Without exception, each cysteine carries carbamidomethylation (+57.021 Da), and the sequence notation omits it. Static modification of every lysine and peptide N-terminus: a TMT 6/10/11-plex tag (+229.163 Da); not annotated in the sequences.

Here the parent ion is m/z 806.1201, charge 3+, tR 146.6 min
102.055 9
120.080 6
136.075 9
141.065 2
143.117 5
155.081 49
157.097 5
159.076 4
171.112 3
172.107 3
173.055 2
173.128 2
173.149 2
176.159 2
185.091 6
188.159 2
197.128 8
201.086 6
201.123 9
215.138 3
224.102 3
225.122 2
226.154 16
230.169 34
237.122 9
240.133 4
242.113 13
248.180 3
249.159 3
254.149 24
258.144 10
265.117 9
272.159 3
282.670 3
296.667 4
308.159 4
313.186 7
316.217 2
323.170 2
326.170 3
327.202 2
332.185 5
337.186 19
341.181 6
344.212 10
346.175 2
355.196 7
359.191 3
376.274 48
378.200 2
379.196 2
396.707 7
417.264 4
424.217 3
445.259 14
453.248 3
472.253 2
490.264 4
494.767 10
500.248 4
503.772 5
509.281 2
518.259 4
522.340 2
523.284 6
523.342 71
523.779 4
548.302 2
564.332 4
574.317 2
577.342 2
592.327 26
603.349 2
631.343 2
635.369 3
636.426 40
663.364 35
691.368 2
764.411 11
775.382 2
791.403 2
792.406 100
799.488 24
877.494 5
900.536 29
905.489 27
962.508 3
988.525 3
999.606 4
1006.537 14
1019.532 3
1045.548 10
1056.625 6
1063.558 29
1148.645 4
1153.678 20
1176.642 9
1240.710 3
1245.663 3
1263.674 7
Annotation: 376.27 -> y1, 523.34 -> y2, 636.43 -> y3, 799.49 -> y4, 900.54 -> y5, 999.61 -> y6, 1056.63 -> y7, 1153.68 -> y8, 577.34 -> y8^2, 1240.71 -> y9, 877.49 -> y14^2, 344.21 -> b1, 445.26 -> b2, 592.33 -> b3, 663.36 -> b4, 792.41 -> b5, 905.49 -> b6, 1006.54 -> b7, 1063.56 -> b8, 1176.64 -> b9, 1263.67 -> b10, 574.32 -> b3-H2O, 775.38 -> b5-NH3, 988.53 -> b7-H2O, 1045.55 -> b8-H2O, 1245.66 -> b10-H2O, 316.22 -> a1, 417.26 -> a2, 564.33 -> a3, 635.37 -> a4, 764.41 -> a5, 1148.65 -> a9, 141.07 -> internal TG-H2O, 143.12 -> internal GL-CO, 155.08 -> internal PG, 157.10 -> internal GV, 159.08 -> internal TG, 171.11 -> internal GL, 173.13 -> internal LS-CO, 185.09 -> internal SP, 197.13 -> internal IT-H2O, 201.09 -> internal AE, 201.12 -> internal LS, 215.14 -> internal IT, 224.10 -> internal SPG-H2O, 237.12 -> internal TY-CO, 240.13 -> internal GLS-H2O, 242.11 -> internal SPG, 254.15 -> internal PGV, 258.14 -> internal GLS, 265.12 -> internal TY, 272.16 -> internal ITG, 341.18 -> internal SPGV, 355.20 -> internal GLSP, 359.19 -> internal TGLS, 378.20 -> internal TYL, 518.26 -> internal PGVTY, 631.34 -> internal PGVTYL, 102.06 -> imm(E), 120.08 -> imm(F), 136.08 -> imm(Y), 230.17 -> whole tag
Match: NTFAEITGLSPGVTYLFK, 99%
Elemental formula: C108[13C]8H180N22[15N]2O31
Theoretical neutral mass: 2415.3455 Da
Mass error: -2.9 ppm
Matched intensity: 84%
Bonds covered: 17 of 17
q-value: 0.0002
Species: Mus musculus
Neutral mass: 2415.338 Da
Order not shown by the fragments: none

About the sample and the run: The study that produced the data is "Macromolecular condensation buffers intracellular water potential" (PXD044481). The specimen is from Mus musculus. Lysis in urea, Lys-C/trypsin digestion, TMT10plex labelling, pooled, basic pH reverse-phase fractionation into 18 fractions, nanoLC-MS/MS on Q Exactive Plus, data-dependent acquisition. Recorded for this sample: material: primary lung fibroblasts; tmt channels: control, hypoosmotic, hyperosmotic, low temperature, high temperature (duplicates) mixed in one run. Digestion of the proteins employed trypsin. The data were collected using HCD fragmentation.